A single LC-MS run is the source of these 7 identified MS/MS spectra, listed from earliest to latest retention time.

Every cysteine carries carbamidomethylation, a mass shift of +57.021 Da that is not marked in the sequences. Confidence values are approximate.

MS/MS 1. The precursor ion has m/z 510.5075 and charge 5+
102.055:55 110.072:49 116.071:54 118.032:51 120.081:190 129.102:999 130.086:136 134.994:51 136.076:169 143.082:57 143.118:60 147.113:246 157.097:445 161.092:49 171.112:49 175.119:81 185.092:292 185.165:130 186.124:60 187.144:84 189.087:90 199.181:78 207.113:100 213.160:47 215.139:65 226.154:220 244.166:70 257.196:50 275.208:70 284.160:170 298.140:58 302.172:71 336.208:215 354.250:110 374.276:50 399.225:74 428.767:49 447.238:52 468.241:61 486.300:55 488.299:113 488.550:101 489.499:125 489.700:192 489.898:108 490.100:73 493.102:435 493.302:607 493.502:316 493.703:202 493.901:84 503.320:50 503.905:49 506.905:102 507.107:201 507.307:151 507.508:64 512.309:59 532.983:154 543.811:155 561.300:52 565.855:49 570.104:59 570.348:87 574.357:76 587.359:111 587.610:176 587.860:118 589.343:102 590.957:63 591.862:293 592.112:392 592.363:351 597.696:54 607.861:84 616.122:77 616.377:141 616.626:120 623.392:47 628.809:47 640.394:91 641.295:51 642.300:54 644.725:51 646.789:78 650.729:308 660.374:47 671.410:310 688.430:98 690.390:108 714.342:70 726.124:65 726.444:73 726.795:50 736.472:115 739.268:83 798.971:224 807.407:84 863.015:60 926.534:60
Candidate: SPSTLLPKKPTAIKTEGKPAEVKK
Estimated probability: 99%
Formula: C115H202N30O34
Calculated mass: 2547.5000 Da
Error: +0.4 ppm
Explained intensity: 53%
Protein: Microtubule-associated protein 4 (MAP4, P27816)
Position in protein: 825-848
Order taken from the database: S3-T4, P7-K8, P10-I13, T15-E16, G17-K18
Fragment ions: 129.102 (y1-H2O), 493.302 (y23⁵⁺ 13C), 157.097 (a2), 493.102 (y23⁵⁺), 493.502 (y23⁵⁺ 13C2), 671.410 (y6), 650.729 (y18³⁺), 185.092 (b2), 147.113 (y1), 798.971 (y15²⁺), 336.208 (y6²⁺), 493.703 (y23⁵⁺ 13C3), 507.107 (precursor-NH3⁵⁺), 284.160 (STL-H2O internal), 543.811 (y10²⁺), 532.983 (y15³⁺), 507.307 (precursor-NH3⁵⁺ 13C), 130.086 (y1-NH3), 354.250 (PKK internal), 506.905 (precursor-H2O⁵⁺), 688.430 (y19³⁺), 607.861 (y11²⁺), 574.357 (y5), 399.225 (PSTL internal), 302.172 (STL internal), 275.208 (y2), 726.124 (y20³⁺), 507.508 (precursor-NH3⁵⁺ 13C2), 468.241 (b5-H2O), 863.015 (y16²⁺), 512.309 (PSTLL internal), 298.140 (PAE internal), 102.055 (imm. E), 257.196 (y2-H2O), 374.276 (y3), 503.320 (y4), 428.767 (y8²⁺), 623.392 (PKKPTA internal)

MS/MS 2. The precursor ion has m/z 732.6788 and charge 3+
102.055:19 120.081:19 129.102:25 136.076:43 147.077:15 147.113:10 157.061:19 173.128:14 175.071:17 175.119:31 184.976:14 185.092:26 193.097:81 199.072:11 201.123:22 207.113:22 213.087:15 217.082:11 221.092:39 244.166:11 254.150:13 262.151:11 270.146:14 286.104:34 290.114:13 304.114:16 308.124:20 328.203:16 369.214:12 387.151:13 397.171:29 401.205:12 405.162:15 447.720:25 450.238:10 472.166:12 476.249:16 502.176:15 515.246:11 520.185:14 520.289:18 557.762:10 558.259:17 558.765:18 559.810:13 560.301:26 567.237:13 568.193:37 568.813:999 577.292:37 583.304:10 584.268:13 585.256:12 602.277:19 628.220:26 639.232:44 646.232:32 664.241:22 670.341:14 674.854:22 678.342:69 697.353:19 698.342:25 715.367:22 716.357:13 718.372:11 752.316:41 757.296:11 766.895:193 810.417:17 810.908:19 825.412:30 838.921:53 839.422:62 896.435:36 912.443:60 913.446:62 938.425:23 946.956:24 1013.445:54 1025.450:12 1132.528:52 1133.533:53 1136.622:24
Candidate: SSETN(deam)GSPSPDPPPGLRGEGTR
Estimated probability: 99%
Formula: C89H142N28O37
Calculated mass: 2195.0091 Da
Error: +2.5 ppm
Explained intensity: 58%
Protein: Kelch domain-containing protein 7B (KLHDC7B, Q96G42)
Position in protein: 67-88
Order taken from the database: P10-D11, P13-T21
Fragment ions: 568.813 (y11²⁺), 766.895 (y15²⁺), 839.422 (y17²⁺ 13C), 838.921 (y17²⁺), 896.435 (y18²⁺), 286.104 (b3-H2O), 646.232 (b7-H2O), 175.119 (y1), 397.171 (PSPD internal), 560.301 (y11-NH3²⁺), 185.092 (SP internal), 1136.622 (y11), 946.956 (y19²⁺), 674.854 (y13²⁺), 664.241 (b7), 102.055 (imm. E), 157.061 (b2-H2O), 520.289 (y10²⁺), 175.071 (b2), 810.417 (y16²⁺), 304.114 (b3), 502.176 (b5-H2O), 147.077 (a2), 405.162 (b4), 213.087 (PD internal), 520.185 (b5), 387.151 (b4-H2O), 559.810 (y11-H2O²⁺), 718.372 (y14²⁺), 199.072 (SE-H2O internal), 217.082 (SE internal)

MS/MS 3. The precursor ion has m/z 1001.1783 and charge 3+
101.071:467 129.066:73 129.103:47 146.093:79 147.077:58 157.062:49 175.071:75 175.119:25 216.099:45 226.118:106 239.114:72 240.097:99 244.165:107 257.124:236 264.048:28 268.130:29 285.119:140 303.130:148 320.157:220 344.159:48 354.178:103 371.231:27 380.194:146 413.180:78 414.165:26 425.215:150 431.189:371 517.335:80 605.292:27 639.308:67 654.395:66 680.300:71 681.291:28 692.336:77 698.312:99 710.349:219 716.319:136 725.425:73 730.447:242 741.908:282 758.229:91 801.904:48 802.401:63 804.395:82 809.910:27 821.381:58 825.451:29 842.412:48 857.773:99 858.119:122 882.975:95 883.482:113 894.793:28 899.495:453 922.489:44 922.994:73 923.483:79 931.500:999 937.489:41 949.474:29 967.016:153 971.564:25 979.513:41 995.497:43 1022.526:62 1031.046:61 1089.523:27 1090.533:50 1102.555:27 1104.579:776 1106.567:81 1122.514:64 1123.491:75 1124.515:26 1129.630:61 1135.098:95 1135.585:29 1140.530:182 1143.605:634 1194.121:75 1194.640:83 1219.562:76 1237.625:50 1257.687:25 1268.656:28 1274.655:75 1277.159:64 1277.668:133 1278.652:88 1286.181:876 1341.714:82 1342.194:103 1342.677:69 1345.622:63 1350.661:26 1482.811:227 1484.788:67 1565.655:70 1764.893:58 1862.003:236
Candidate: SSQQPSTPQQAPPGQPQQGTFVAHKEIK
Estimated probability: 99%
Formula: C130H205N39O43
Calculated mass: 3000.5053 Da
Error: +2.6 ppm
Explained intensity: 63%
Protein: Zinc finger CCCH domain-containing protein 18 (ZC3H18, Q86VM9)
Position in protein: 790-817
Order taken from the database: P8-Q9, P13-Q15, P16-Q17, G19-T20, F21-V22, K25-K28
Fragment ions: 931.500 (y17²⁺), 1286.181 (y24²⁺), 1143.605 (y21²⁺), 101.071 (imm. Q), 431.189 (b4), 741.908 (y13²⁺), 257.124 (QQ internal), 1862.003 (y17), 1482.811 (y13), 1140.530 (b11), 967.016 (y18²⁺), 425.215 (PQQA internal), 303.130 (b3), 380.194 (PPGQ internal), 285.119 (b3-H2O), 716.319 (b7), 1277.668 (y24-NH3²⁺), 883.482 (y16²⁺ 13C), 226.118 (QP internal), 354.178 (QQP internal), 698.312 (b7-H2O), 1135.098 (y21-NH3²⁺), 882.975 (y16²⁺), 517.335 (y4), 413.180 (b4-H2O), 1219.562 (b12-H2O), 175.071 (b2), 1123.491 (b11-NH3), 1194.121 (y22²⁺), 922.994 (y17-NH3²⁺), 725.425 (y6), 639.308 (PSTPQQ internal), 654.395 (y5), 1277.159 (y24-H2O²⁺), 1122.514 (b11-H2O), 1022.526 (y19-NH3²⁺), 1129.630 (y10), 1031.046 (y19²⁺), 147.077 (a2), 1237.625 (y23²⁺), 157.062 (b2-H2O), 344.159 (SQQ internal), 129.103 (y1-H2O), 216.099 (SQ internal), 922.489 (y17-H2O²⁺), 995.497 (precursor-NH3³⁺), 825.451 (y15-H2O²⁺), 371.231 (y3-H2O), 414.165 (b4-NH3), 971.564 (y8), 1257.687 (y11)

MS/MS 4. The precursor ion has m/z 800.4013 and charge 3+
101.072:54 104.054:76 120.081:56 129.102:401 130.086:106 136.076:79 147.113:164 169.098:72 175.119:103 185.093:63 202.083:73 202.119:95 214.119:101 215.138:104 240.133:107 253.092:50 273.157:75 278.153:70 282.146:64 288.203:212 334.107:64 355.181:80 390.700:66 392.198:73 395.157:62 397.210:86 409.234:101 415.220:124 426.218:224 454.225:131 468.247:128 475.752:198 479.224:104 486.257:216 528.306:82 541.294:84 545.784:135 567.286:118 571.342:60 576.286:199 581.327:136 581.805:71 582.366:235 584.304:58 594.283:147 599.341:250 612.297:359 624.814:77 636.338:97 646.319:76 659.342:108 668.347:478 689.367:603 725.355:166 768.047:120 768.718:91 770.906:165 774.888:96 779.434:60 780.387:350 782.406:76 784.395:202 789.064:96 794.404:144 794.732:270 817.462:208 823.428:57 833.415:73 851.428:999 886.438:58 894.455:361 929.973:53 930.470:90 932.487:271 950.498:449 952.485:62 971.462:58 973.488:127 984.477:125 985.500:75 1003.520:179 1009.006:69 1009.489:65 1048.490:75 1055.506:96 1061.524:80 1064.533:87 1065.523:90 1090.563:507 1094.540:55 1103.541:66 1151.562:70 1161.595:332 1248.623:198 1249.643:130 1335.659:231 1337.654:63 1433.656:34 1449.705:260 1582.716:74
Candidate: PPSTASAPAAVNSSASADKPLSNMK
Estimated probability: 99%
Formula: C100H167N29O37S
Calculated mass: 2398.1798 Da
Error: +0.9 ppm
Explained intensity: 61%
Protein: Poly [ADP-ribose] polymerase 1 (PARP1, P09874)
Position in protein: 370-394
Order taken from the database: P2-S3, P8-A9, P20-L21
Fragment ions: 851.428 (b10), 689.367 (y6), 1090.563 (y10), 950.498 (b11), 129.102 (y1-H2O), 894.455 (y18²⁺), 612.297 (b7), 780.387 (b9), 1161.595 (y11), 932.487 (y8), 794.732 (precursor-NH3³⁺), 1449.705 (y14), 1335.659 (y13), 817.462 (y7), 1248.623 (y12), 1003.520 (y9), 725.355 (y14²⁺), 147.113 (y1), 594.283 (b7-H2O), 794.404 (precursor-H2O³⁺), 545.784 (y10²⁺), 454.225 (b5), 973.488 (y20²⁺), 768.047 (y24³⁺), 240.133 (APA internal), 130.086 (y1-NH3), 479.224 (y4), 409.234 (y7²⁺), 214.119 (VN internal), 774.888 (y15²⁺), 930.470 (y19²⁺ 13C), 1064.533 (b12), 1061.524 (b23²⁺), 624.814 (y12²⁺), 104.054 (imm. M), 392.198 (y3), 202.083 (NS internal), 833.415 (b10-H2O), 169.098 (AP internal), 1151.562 (b13), 278.153 (y2), 1009.006 (y21²⁺), 282.146 (b3), 185.093 (PS internal), 952.485 (b21-NH3²⁺), 584.304 (a7), 823.428 (a10), 1094.540 (y23-NH3²⁺), 929.973 (y19²⁺)

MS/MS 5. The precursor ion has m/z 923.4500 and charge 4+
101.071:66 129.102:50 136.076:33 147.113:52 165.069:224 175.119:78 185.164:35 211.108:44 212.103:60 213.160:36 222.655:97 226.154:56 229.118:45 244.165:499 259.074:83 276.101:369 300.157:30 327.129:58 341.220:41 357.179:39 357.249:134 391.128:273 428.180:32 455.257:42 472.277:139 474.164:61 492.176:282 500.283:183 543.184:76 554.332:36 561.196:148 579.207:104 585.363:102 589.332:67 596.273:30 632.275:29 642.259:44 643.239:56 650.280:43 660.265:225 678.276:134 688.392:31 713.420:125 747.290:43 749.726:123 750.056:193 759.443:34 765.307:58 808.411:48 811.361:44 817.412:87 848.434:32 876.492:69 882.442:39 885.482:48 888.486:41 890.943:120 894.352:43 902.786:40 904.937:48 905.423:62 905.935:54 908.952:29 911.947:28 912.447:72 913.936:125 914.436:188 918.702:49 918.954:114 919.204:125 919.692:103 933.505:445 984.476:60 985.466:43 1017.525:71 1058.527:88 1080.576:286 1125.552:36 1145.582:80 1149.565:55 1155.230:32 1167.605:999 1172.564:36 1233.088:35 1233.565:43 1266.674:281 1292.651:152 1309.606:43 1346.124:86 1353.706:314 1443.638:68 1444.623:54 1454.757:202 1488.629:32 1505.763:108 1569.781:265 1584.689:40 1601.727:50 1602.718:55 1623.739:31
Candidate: KASDQLQVGVEFEASTRM(ox)QDTSVSFGYQLDLPK
Estimated probability: 90%
Formula: C160H252N42O56S
Calculated mass: 3689.7883 Da
Error: -4.7 ppm
Explained intensity: 55%
Protein: Mitochondrial import receptor subunit TOM40 homolog (TOMM40, O96008)
Position in protein: 277-309
Order taken from the database: K1-Q19
Fragment ions: 1167.605 (y10), 244.165 (y2), 933.505 (y8), 276.101 (M(ox)Q internal), 1353.706 (y12), 1080.576 (y9), 492.176 (M(ox)QDT internal), 1266.674 (y11), 391.128 (M(ox)QD internal), 1569.781 (y14), 1454.757 (y13), 914.436 (y16-NH3²⁺), 472.277 (y4), 357.249 (y3), 713.420 (y6), 919.204 (precursor-NH3⁴⁺), 913.936 (y16-H2O²⁺), 918.954 (precursor-H2O⁴⁺), 585.363 (y5), 876.492 (y7), 101.071 (imm. Q), 226.154 (y2-H2O), 147.113 (y1), 129.102 (y1-H2O), 229.118 (VE internal), 211.108 (VE-H2O internal), 341.220 (LQV internal), 357.179 (DQL internal), 136.076 (imm. Y)

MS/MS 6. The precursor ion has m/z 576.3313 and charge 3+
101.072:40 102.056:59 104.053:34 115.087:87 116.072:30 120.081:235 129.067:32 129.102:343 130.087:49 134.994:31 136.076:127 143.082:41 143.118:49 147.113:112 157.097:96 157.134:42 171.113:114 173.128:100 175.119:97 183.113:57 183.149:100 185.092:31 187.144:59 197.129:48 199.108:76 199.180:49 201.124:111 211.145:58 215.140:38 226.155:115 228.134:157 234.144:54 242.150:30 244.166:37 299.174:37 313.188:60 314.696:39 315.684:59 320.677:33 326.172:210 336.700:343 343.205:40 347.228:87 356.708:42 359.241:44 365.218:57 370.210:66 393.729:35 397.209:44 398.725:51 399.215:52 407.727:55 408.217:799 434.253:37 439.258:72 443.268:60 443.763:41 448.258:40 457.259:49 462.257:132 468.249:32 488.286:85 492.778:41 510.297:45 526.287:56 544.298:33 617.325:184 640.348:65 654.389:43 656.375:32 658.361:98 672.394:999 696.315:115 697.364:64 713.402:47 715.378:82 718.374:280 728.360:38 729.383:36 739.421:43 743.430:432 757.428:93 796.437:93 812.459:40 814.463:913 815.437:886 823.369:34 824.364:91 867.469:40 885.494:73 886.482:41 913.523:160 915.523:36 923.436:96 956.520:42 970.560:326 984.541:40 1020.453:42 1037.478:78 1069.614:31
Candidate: PKSPFTVGVAAPLDLSK
Estimated probability: 99%
Formula: C80H131N19O23
Calculated mass: 1725.9665 Da
Error: +3.2 ppm
Explained intensity: 59%
Protein: Filamin-B (FLNB, O75369)
Position in protein: 930-946
Order taken from the database: P1-K2, P4-T6, P12-L13
Fragment ions: 672.394 (y6), 814.463 (y8), 743.430 (y7), 336.700 (y6²⁺), 129.102 (y1-H2O), 970.560 (y10), 120.081 (imm. F), 326.172 (PLD internal), 913.523 (b9), 228.134 (GVA internal), 462.257 (y4), 226.155 (b2), 171.113 (VA internal), 147.113 (y1), 201.124 (TV internal), 173.128 (TV-CO internal), 183.149 (PL-CO internal), 658.361 (b6), 157.097 (b3²⁺), 796.437 (b8-H2O), 757.428 (b7), 347.228 (y3), 115.087 (AA-CO internal), 439.258 (PLDL internal), 370.210 (b7-H2O²⁺), 640.348 (b6-H2O), 313.188 (b3), 211.145 (PL internal), 183.113 (TV-H2O internal), 526.287 (PLDLS internal), 407.727 (b8²⁺), 234.144 (y2), 399.215 (b8-NH3²⁺), 398.725 (b8-H2O²⁺), 457.259 (b9²⁺), 143.118 (VA-CO internal), 130.087 (y1-NH3), 397.209 (APLD internal), 739.421 (b7-H2O), 654.389 (y6-H2O), 143.082 (AA internal), 492.778 (b10²⁺), 984.541 (b10), 448.258 (b9-H2O²⁺), 299.174 (GVAA internal), 320.677 (b6-H2O²⁺), 185.092 (SP internal), 1069.614 (y11), 242.150 (VAA internal)

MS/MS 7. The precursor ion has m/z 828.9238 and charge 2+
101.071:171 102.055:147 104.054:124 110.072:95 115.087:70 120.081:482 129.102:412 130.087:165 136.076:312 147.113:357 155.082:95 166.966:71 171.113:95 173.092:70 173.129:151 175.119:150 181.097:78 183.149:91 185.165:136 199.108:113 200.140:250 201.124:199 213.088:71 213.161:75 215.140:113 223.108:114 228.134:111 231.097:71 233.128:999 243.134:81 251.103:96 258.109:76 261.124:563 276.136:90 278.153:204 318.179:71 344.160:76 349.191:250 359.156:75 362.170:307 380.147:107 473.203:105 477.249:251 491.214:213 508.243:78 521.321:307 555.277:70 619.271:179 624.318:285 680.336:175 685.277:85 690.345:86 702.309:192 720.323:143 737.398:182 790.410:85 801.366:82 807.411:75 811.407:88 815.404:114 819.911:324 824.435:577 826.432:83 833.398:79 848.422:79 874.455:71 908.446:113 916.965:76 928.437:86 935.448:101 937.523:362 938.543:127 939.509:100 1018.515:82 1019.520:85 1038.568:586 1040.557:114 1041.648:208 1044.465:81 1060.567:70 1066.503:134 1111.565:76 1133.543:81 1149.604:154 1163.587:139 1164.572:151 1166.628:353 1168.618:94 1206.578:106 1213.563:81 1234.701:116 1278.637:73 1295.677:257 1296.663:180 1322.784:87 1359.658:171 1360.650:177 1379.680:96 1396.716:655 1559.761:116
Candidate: PYTEQTISLFQAMK
Estimated probability: 99%
Formula: C75H117N17O23S
Calculated mass: 1655.8229 Da
Error: +6.1 ppm
Explained intensity: 64%
Protein: Plectin (PLEC, Q15149)
Position in protein: 3911-3924
Order taken from the database: P1-Y2
Fragment ions: 233.128 (a2), 1396.716 (y12), 1038.568 (y9), 824.435 (y7), 261.124 (b2), 120.081 (imm. F), 129.102 (y1-H2O), 937.523 (y8), 147.113 (y1), 1166.628 (y10), 819.911 (precursor-H2O²⁺), 136.076 (imm. Y), 362.170 (b3), 624.318 (y5), 1295.677 (y11), 477.249 (y4), 349.191 (y3), 491.214 (b4), 278.153 (y2), 201.124 (IS internal), 702.309 (b6-H2O), 737.398 (y6), 619.271 (b5), 101.071 (imm. Q), 130.087 (y1-NH3), 1149.604 (y10-NH3), 173.129 (IS-CO internal), 102.055 (imm. E), 720.323 (b6), 104.054 (imm. M), 815.404 (b7-H2O), 215.140 (TI internal), 473.203 (b4-H2O), 1379.680 (b12), 276.136 (FQ internal), 690.345 (y12-NH3²⁺), 833.398 (b7), 258.109 (EQ internal), 344.160 (b3-H2O), 807.411 (y7-NH3), 359.156 (TEQ internal), 1278.637 (y11-NH3), 213.088 (TE-H2O internal), 231.097 (TE internal)

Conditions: This one is from Homo sapiens. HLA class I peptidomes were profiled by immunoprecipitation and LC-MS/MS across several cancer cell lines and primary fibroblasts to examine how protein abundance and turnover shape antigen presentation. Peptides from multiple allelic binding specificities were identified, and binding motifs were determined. Fragmented using HCD.